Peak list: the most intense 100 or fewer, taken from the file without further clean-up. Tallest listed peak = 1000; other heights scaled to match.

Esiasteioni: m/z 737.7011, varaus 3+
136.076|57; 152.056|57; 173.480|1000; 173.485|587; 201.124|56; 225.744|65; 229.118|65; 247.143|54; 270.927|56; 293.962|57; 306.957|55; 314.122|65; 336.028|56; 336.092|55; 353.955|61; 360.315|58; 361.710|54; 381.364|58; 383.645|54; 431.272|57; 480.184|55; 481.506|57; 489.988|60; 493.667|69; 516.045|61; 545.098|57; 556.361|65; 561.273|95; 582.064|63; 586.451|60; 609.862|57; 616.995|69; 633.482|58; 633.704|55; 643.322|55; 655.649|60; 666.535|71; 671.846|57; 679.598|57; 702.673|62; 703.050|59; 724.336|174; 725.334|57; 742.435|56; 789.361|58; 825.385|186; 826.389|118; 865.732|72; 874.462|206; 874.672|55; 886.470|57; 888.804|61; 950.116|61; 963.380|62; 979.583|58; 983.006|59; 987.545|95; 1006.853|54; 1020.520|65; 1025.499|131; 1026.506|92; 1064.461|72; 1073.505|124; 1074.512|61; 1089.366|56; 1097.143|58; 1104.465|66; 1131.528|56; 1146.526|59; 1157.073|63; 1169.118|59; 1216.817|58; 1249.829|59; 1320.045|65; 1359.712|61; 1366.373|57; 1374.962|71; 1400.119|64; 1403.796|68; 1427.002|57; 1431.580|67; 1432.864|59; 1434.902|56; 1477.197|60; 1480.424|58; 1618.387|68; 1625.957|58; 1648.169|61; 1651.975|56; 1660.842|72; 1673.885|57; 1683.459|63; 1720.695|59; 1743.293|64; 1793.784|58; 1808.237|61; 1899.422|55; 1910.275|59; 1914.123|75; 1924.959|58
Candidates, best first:
  FGPLMNEGGAVISLTYNASNR (90%)
Calculated monoisotopic mass: 2210.0790 Da; Precursor mass error: +1.1 ppm; Cleavages seen: 6 of 20; Taxon: Chlamydomonas reinhardtii; Measured neutral mass: 2210.081 Da
Ion assignments: 825.385 (y7) | 724.336 (y6) | 1025.499 (y9) | 1073.505 (b11) | 826.389 (y7 isotope) | 561.273 (y5) | 1026.506 (y9 isotope) | 1074.512 (b11 isotope) | 789.361 (b7) | 725.334 (y6 isotope) | 136.076 (Imm-Y)

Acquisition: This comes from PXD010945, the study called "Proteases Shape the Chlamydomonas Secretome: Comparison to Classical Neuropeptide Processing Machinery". The sample was prepared from Chlamydomonas reinhardtii. Sample details: material: soluble secretome of mating gametes; extract: SDS-PAGE gel slice, tryptic digest. Proteolytic enzyme: trypsin. Instrument: Orbitrap Fusion, HCD.